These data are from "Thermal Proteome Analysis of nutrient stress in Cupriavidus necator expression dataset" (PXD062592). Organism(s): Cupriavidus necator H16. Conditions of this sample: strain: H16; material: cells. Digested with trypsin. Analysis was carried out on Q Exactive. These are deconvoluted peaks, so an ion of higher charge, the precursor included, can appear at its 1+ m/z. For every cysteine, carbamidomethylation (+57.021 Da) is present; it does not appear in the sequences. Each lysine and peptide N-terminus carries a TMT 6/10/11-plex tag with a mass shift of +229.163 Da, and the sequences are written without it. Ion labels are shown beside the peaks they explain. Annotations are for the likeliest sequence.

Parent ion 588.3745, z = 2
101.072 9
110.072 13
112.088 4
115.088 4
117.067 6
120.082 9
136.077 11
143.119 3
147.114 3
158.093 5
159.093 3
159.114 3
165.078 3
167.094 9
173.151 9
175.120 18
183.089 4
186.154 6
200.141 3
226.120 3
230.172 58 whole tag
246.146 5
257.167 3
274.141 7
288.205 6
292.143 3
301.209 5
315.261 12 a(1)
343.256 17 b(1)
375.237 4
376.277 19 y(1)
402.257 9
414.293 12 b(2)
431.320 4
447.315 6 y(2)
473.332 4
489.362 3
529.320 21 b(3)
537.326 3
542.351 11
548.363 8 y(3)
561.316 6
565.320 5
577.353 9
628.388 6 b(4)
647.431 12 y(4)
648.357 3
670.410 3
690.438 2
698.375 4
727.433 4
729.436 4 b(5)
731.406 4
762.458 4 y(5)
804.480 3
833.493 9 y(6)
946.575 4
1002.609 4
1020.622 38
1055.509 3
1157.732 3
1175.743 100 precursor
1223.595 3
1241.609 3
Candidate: LADVTAK
Posterior probability: 0.99
Modifications: only the fixed ones | Matched intensity: 50% | Bonds covered: 6 of 6 | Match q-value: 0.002 | From protein: Probable extra-cytoplasmic solute receptor (H16_B0512, Q0K3W5) | Location: 274-280 | Taxon: Cupriavidus necator | Neutral mass: 1174.734 Da | Order not fixed by the main ion series: none